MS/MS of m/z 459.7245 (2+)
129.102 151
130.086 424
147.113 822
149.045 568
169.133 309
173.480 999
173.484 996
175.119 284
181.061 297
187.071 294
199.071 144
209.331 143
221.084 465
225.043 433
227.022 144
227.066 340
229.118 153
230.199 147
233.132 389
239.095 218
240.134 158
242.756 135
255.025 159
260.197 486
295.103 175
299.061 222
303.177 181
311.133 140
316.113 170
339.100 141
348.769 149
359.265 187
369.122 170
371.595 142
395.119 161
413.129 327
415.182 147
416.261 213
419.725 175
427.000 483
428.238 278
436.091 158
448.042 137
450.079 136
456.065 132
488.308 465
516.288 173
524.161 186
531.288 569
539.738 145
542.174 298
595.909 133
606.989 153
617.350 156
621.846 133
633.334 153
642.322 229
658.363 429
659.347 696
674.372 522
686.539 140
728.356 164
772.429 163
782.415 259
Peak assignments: 129.10: y1-H2O; 130.09: y1-NH3; 147.11: y1; 227.07: b2-H2O; 260.20: y2; 316.11: int(GEE); 359.27: y3; 413.13: b4-H2O; 415.18: int(GEEV); 488.31: y4; 542.17: b5-H2O; 617.35: y5; 674.37: y6
Suggested sequence: EDGEEVIK (very strong, 99%)
Elemental formula: C38H63N9O17 | Calculated mass: 917.4342 Da | Precursor error: +0.3 ppm | Explained intensity: 25% | Bond coverage: 6 of 7 | Protein's organism: Chlamydomonas reinhardtii

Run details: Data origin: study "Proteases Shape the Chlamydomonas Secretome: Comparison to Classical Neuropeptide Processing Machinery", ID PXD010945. This sample is of Chlamydomonas reinhardtii origin. Peptides were produced with trypsin as the protease. Instrument: Orbitrap Fusion (fragmentation by HCD).